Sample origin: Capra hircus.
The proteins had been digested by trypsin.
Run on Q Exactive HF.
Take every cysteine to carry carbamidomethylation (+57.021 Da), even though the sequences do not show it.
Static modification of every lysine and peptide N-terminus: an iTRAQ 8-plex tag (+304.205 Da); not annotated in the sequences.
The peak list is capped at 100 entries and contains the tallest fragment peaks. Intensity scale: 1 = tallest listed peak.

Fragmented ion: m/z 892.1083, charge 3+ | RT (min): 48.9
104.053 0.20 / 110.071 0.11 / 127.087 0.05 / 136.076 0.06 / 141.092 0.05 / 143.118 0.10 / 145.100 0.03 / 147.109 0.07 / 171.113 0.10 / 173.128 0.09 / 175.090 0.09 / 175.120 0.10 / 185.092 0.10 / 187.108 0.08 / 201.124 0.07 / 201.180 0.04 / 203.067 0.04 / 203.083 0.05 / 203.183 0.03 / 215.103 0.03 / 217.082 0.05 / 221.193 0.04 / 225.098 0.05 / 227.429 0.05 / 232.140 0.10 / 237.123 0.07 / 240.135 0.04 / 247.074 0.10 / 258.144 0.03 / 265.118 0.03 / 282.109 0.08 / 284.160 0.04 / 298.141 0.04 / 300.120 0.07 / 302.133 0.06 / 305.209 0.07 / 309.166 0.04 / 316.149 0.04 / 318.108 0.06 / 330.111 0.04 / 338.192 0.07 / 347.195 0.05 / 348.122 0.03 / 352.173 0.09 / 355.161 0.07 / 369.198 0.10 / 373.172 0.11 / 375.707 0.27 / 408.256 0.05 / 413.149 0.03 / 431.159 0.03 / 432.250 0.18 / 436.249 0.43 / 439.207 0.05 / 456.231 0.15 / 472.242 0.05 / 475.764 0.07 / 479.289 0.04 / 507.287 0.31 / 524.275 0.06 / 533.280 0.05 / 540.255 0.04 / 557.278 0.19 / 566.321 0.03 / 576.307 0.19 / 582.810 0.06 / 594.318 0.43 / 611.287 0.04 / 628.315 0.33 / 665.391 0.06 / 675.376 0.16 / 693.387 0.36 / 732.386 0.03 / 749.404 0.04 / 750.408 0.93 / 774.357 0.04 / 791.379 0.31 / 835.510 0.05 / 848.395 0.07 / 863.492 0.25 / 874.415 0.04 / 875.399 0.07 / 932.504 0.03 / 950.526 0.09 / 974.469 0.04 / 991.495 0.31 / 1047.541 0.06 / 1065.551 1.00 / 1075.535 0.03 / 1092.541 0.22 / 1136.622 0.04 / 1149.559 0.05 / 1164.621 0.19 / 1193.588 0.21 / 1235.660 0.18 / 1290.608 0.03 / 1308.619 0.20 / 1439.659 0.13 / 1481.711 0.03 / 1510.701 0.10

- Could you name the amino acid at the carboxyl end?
  Arginine (R)

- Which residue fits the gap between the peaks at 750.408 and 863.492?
  A residue mass of 113.084, that of leucine or isoleucine (L/I), matches the observed gap of 113.084.

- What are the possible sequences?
  MASVGLSDVAMDTTVTYATSHGR (confidence 0.99)

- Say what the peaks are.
  b8 at 1065.55, b5 at 750.41, b3 at 594.32, b1 at 436.25, b4 at 693.39, y6 at 628.32, y9 at 991.50, y7 at 791.38, b2 at 507.29, b6 at 863.49, y10 at 1092.54, y11 at 1193.59, y12 at 1308.62, Imm-M at 104.05, b9 at 1164.62, b3-H2O at 576.31, y5 at 557.28, b10 at 1235.66, b4-H2O at 675.38, y4 at 456.23, y13 at 1439.66, Imm-H at 110.07, int(GLSD) at 373.17, y14 at 1510.70, y3 at 369.20, int(MD) at 247.07, y2 at 232.14, y1 at 175.12, int(GL) at 171.11, int(GL-CO) at 143.12, b7 at 950.53, y3-NH3 at 352.17, int(AM-CO) at 175.09, int(LS-CO) at 173.13, int(SV) at 187.11, int(TY-CO) at 237.12, y8-NH3 at 875.40, int(LS) at 201.12, a4 at 665.39, b8-H2O at 1047.54, Imm-Y at 136.08, int(SDV) at 302.13, int(SH) at 225.10, int(DT) at 217.08, int(AM) at 203.08, y4-NH3 at 439.21, a1 at 408.26, y6-NH3 at 611.29, a2 at 479.29, int(ASV-H2O) at 240.14, int(SD) at 203.07, y7-NH3 at 774.36, y5-NH3 at 540.26, y9-NH3 at 974.47, int(MDT-H2O) at 330.11, a9 at 1136.62, y8-H2O at 874.42, int(LSD-H2O) at 298.14, int(LSD) at 316.15, int(MDT) at 348.12, int(DV) at 215.10, y12-H2O at 1290.61, a3 at 566.32, b7-H2O at 932.50, int(TY) at 265.12, b12 at 1481.71, int(ASV) at 258.14

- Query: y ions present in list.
  y1, y2, y3, y4, y5, y6, y7, y9, y10, y11, y12, y13 and y14.

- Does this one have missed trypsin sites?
  Zero missed sites.

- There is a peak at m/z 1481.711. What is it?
  m/z 1481.711 represents b12, namely the first 12 residues (MASVGLSDVAMD), charge 1+.

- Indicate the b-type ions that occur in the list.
  b1, b2, b3, b4, b5, b6, b7, b8, b9, b10 and b12.